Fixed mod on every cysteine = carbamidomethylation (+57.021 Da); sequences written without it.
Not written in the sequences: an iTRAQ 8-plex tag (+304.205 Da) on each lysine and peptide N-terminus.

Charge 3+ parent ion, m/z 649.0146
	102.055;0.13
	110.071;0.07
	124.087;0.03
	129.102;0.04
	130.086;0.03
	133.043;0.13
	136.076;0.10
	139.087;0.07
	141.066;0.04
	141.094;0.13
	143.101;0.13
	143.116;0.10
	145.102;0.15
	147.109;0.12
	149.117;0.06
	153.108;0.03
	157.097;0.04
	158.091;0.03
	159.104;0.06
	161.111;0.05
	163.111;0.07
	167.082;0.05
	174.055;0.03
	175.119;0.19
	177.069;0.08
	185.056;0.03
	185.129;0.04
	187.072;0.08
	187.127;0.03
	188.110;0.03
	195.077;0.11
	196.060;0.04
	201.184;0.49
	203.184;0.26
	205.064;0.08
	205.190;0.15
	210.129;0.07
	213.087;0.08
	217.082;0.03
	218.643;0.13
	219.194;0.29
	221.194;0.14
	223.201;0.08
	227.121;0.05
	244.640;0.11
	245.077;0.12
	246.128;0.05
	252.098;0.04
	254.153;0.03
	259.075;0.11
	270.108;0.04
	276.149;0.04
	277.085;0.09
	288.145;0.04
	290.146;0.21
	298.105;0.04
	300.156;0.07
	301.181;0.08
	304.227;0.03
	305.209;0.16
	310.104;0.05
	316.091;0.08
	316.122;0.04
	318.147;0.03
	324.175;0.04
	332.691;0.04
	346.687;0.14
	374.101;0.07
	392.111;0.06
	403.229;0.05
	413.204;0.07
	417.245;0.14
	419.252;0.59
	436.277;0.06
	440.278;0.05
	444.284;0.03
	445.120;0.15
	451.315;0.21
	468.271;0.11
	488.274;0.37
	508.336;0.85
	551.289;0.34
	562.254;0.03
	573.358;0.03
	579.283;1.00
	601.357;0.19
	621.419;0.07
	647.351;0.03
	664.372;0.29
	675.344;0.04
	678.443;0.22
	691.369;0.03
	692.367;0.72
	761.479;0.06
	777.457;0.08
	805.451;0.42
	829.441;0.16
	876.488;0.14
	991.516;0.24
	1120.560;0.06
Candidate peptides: {"NCILADEM[Oxidation]GLGK": 0.99}
Calculated monoisotopic mass: 1944.0270 Da
Matched intensity: 52%
Neutral mass: 1944.022 Da
Order not shown by the fragments: none
Assigned peaks: 102.055: immonium E, 133.043: immonium C(cam), 177.069: M[Oxidation]G-CO internal, 185.129: LA internal, 187.072: AD internal, 205.064: M[Oxidation]G internal, 217.082: DE-CO internal, 245.077: DE internal, 259.075: EM[Oxidation]-H2O internal, 277.085: EM[Oxidation] internal, 300.156: LAD internal, 305.209: tag ion, 318.147: M[Oxidation]GL internal, 374.101: DEM[Oxidation]-H2O internal, 392.111: DEM[Oxidation] internal, 419.252: b1, 451.315: y1, 508.336: y2, 551.289: a2, 562.254: b2-NH3, 579.283: b2, 621.419: y3, 664.372: a3, 675.344: b3-NH3, 678.443: y4, 692.367: b3, 761.479: y5-CH4SO, 777.457: a4, 805.451: b4, 876.488: b5, 991.516: b6, 1120.560: b7

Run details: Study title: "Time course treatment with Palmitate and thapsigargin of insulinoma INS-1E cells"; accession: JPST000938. Taxon: Rattus rattus. Sample conditions: material: INS-1E insulinoma cells; strain: INS-1E. Peptides were generated by digestion with trypsin. Peptides were fragmented with HCD and the spectra were recorded on LTQ Orbitrap Velos.